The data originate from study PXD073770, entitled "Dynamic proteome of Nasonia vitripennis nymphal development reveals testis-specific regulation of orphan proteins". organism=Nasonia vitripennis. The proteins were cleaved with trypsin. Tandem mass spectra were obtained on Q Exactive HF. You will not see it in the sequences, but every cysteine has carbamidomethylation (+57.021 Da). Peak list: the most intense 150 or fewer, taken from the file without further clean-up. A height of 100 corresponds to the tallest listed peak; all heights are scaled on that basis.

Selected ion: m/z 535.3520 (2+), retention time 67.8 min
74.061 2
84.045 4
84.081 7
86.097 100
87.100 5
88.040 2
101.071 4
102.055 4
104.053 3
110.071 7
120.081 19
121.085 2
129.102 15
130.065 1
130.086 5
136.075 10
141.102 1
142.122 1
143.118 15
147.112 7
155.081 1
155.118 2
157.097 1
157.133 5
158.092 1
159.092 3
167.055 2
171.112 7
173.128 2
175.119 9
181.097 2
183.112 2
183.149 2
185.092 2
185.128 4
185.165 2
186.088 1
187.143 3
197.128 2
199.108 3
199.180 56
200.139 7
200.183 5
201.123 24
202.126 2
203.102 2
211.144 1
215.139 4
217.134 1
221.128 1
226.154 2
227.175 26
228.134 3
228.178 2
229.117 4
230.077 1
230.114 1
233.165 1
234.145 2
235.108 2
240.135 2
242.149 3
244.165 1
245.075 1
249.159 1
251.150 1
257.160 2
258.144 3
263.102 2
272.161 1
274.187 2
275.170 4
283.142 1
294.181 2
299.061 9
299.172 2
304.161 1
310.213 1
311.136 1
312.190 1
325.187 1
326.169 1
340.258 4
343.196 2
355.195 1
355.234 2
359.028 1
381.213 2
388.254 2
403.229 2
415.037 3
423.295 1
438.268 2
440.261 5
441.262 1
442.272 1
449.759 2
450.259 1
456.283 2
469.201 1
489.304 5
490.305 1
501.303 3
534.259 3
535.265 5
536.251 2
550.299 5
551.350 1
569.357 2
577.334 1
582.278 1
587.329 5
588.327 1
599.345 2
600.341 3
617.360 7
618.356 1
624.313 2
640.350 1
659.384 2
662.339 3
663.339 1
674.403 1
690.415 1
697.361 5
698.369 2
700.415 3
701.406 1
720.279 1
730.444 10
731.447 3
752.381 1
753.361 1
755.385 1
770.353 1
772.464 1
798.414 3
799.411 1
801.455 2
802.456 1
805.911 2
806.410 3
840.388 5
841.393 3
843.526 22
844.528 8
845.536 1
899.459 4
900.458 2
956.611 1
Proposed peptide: LILLQTLQK
Conf.: near certain, 99%
Lower-ranked matches: nothing close
PTMs: none; Molecular formula: C50H92N12O13; Cleavages seen: 8 of 8; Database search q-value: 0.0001; Residues whose order the peaks leave open: none
Fragment annotation: 74.061 imm T, 84.045 imm Q-NH3, 84.081 imm K-NH3, 86.097 imm L/I, 87.100 imm L/I M+1, 101.071 imm Q, 129.102 y(1)-H2O, 130.086 y(1)-NH3, 147.112 y(1), 187.143 internal TL-CO, 197.128 internal TL-H2O, 199.180 a(2), 200.183 a(2) M+1, 215.139 internal TL, 227.175 b(2), 228.178 b(2) M+1, 230.114 internal QT, 242.149 internal LQ, 257.160 y(2)-H2O, 258.144 y(2)-NH3, 275.170 y(2), 325.187 internal LQT-H2O, 340.258 b(3), 343.196 internal LQT, 355.234 internal LLQ, 388.254 y(3), 456.283 internal LLQT, 489.304 y(4), 490.305 y(4) M+1, 599.345 y(5)-H2O, 617.360 y(5), 730.444 y(6), 731.447 y(6) M+1, 843.526 y(7), 844.528 y(7) M+1, 845.536 y(7) M+2, 956.611 y(8)
Probably mixed in: GITTFFVER, 2+, precursor 535.29. Ions: 171.112 b(2), 175.119 y(1), 272.161 b(3), 304.161 y(2), 403.229 y(3), 550.299 y(4), 697.361 y(5), 798.414 y(6), 899.459 y(7)